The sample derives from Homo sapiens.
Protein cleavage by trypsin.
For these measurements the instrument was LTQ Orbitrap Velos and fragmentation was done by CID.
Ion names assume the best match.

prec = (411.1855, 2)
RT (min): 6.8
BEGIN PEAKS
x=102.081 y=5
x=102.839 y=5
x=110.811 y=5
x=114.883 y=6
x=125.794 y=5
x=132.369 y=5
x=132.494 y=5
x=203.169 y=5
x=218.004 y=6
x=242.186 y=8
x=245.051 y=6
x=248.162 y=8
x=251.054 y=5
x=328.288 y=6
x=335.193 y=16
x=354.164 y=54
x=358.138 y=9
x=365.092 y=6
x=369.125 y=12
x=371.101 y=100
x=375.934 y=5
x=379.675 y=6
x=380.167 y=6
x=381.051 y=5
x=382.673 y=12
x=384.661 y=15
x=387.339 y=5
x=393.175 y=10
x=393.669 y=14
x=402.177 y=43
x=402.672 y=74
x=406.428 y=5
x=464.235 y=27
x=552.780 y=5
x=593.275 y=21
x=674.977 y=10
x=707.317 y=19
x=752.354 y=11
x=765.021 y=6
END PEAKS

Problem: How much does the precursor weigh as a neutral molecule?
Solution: 820.356 Da. Working: subtract the proton mass 1.00728 from the m/z, then multiply by 2.

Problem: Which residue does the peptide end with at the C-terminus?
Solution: K (lysine).

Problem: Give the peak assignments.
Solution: 248.162 y2 | 335.193 y3 | 464.235 y4 | 593.275 y5 | 707.317 y6 | 354.164 y6^2+ | 382.673 y7^2+ | 358.138 b4 | 402.177 precursor-H2O^2+ | 402.672 precursor-NH3^2+

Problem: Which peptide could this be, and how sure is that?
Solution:
1. GGNEESTK	99%

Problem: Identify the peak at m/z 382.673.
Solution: The peak at m/z 382.673 belongs to y7^2+, i.e. the last 7 residues (GNEESTK), charge 2+.

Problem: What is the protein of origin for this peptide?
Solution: Superoxide dismutase [Cu-Zn] (SOD1, P00441), residues 130 to 137.